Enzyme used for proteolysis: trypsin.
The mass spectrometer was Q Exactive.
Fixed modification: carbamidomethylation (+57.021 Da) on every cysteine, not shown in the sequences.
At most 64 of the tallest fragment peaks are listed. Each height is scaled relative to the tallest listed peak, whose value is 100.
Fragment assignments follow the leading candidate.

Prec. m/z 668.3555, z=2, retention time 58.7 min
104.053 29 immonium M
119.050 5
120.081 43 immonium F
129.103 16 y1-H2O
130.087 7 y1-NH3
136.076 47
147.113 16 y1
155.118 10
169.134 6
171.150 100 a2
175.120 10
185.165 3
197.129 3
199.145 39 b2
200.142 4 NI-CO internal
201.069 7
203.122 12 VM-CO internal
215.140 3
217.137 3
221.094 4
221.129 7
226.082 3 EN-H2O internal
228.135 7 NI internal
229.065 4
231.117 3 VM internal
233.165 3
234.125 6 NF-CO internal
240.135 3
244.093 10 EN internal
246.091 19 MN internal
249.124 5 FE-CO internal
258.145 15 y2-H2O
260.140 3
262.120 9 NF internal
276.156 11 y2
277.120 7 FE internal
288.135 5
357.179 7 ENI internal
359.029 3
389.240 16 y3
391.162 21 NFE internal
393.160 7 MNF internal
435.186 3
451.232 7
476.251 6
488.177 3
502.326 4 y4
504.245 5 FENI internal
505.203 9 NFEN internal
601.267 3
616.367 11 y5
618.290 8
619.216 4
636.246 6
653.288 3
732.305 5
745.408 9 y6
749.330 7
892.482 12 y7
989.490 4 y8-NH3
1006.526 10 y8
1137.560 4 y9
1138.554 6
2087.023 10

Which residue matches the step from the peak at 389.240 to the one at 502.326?
Difference 113.086, in line with leucine or isoleucine (L/I) (residue mass 113.084).

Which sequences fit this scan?
VVMNFENIIEK - confident, 99%

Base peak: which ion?
The ion at m/z 171.150 is a2, corresponding to the first 2 residues (VV), charge 1+, minus CO.

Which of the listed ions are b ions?
b2.